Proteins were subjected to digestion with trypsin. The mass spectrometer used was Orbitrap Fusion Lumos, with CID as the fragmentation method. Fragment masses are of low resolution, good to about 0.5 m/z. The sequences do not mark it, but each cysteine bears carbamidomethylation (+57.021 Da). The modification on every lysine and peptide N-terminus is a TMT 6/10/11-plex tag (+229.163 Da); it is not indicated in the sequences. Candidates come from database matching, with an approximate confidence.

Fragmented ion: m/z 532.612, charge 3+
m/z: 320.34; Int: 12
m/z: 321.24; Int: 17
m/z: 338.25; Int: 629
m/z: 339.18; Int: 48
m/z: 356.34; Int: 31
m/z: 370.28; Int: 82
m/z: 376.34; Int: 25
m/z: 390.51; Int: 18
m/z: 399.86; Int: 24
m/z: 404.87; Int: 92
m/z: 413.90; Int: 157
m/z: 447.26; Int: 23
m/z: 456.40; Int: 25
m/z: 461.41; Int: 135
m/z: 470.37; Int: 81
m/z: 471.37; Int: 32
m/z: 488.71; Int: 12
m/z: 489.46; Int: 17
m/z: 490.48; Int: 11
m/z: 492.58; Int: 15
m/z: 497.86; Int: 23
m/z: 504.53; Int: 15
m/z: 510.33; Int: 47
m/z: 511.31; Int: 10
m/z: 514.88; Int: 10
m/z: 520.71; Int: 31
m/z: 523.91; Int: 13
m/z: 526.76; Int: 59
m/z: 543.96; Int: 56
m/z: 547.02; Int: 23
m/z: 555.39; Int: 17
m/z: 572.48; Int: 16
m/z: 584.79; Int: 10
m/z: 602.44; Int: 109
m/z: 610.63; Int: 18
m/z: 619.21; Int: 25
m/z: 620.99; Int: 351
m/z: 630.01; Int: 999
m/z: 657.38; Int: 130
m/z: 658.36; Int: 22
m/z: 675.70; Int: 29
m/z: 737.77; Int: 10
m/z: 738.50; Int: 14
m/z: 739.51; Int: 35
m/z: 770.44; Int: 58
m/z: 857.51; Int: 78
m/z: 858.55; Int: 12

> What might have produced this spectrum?
QLMHSLFGDYR - 0.99

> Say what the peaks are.
630.01 [b9(2+)], 338.25 [y2], 620.99 [b9-18(2+)], 413.90 [b5(2+) or y10(3+)], 461.41 [b6-18(2+)], 657.38 [y5], 602.44 [b3], 404.87 [b5-18(2+)], 370.28 [b4(2+)], 470.37 [b6(2+)], 857.51 [y7], 770.44 [y6], 543.96 [b7(2+)], 510.33 [y4], 739.51 [b4], 497.86 [y8(2+)], 658.36 [y5 M+1], 858.55 [y7 M+1], 511.31 [y4 M+1]

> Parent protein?
UPF0488 protein C8orf33 (C8orf33, Q9H7E9), residues 157 to 167.

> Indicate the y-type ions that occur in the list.
y2, y4, y5, y6, y7 and y8.

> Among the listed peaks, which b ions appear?
b3, b4, b6, b7 and b9.